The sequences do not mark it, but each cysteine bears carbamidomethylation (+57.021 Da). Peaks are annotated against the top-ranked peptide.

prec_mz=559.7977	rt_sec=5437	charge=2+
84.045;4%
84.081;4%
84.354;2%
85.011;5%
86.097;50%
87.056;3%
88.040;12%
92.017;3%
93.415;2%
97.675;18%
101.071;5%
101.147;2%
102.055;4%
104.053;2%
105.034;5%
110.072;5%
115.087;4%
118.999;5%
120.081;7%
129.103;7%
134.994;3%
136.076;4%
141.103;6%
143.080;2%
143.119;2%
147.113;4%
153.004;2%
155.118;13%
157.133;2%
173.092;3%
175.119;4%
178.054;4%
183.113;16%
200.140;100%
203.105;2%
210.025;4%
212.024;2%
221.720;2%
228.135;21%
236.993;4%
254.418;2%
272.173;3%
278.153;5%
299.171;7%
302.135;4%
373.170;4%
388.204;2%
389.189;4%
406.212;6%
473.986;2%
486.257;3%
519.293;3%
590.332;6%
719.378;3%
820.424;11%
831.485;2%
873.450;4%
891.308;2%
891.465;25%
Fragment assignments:
84.045 imm E-H2O
84.081 imm K-NH3
86.097 imm L/I
87.056 a1
101.071 imm Q
102.055 imm E
104.053 imm M
129.103 y1-H2O
147.113 y1
173.092 int. AT
200.140 a2
228.135 b2
278.153 y2
299.171 b3
302.135 int. ATE
373.170 int. ATEA
388.204 y3-H2O
389.189 y3-NH3
406.212 y3
519.293 y4
590.332 y5
719.378 y6
820.424 y7
873.450 y8-H2O
891.465 y8
Proposed peptides:
1. NIATEALQMK, probability 0.99
Chemical formula: C47H83N13O16S; Calculated monoisotopic mass: 1117.5801 Da; Mass error: +0.6 ppm; Explained intensity: 65%; Bond coverage: 8 of 9; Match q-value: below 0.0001; Protein's organism: Leishmania tarentolae; Observed mass: 1117.581 Da; Residues whose order the peaks leave open: N1-I2

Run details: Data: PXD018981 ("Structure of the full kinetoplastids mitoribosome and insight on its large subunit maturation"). The study's record names Leishmania tarentolae and Trypanosoma cruzi cruzi. Digested with trypsin. Mass spectrometer: Q Exactive. Fragmentation method: HCD.